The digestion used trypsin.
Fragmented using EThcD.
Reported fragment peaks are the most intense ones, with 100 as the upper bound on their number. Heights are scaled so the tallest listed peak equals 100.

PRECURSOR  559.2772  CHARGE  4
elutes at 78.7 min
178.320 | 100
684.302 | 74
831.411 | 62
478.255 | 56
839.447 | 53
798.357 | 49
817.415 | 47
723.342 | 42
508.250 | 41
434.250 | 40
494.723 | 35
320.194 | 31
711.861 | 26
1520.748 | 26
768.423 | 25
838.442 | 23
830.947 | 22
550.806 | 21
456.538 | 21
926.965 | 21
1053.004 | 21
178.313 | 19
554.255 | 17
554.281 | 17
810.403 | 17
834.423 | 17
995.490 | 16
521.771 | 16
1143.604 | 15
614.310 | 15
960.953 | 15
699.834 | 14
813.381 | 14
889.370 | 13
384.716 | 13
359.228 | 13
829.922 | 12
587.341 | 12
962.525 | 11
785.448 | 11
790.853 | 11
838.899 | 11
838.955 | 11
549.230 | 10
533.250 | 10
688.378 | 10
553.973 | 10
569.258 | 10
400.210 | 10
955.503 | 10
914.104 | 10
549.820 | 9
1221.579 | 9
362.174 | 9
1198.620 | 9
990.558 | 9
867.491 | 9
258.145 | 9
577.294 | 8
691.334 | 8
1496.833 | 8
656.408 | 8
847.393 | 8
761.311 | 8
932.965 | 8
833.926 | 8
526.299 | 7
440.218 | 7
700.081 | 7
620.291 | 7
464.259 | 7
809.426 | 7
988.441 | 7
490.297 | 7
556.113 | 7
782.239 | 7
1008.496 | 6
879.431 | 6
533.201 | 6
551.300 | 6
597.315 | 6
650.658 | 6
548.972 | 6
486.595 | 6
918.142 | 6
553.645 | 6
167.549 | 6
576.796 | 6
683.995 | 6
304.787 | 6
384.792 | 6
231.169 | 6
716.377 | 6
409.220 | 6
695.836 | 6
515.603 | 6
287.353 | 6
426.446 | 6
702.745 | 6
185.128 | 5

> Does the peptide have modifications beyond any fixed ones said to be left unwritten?
Yes. On the peptide: carbamidomethylation on C12.

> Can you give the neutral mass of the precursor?
2233.080 Da = 4 × (m/z − 1.00728).

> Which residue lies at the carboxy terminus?
K, that is, lysine.

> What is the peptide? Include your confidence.
LAGGQVIEVPGC[Carbamidomethyl]SHLMWHDK [0.99]

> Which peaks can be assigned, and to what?
y11²⁺: 684.302
y13²⁺: 798.357
c14²⁺: 711.861
b8: 768.423
y11³⁺: 456.538
c17²⁺: 926.965
c19²⁺: 1053.004
c18²⁺: 995.490
z6: 813.381
c8: 785.448
z4: 569.258
c12: 1198.620
b9: 867.491
c7: 656.408
c16²⁺: 833.926
b6: 526.299
y18³⁺: 683.995
b5-H2O: 409.220
b2: 185.128

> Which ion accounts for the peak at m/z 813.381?
The ion z6 gives the peak at m/z 813.381; it corresponds to the last 6 residues (LMWHDK), charge 1+.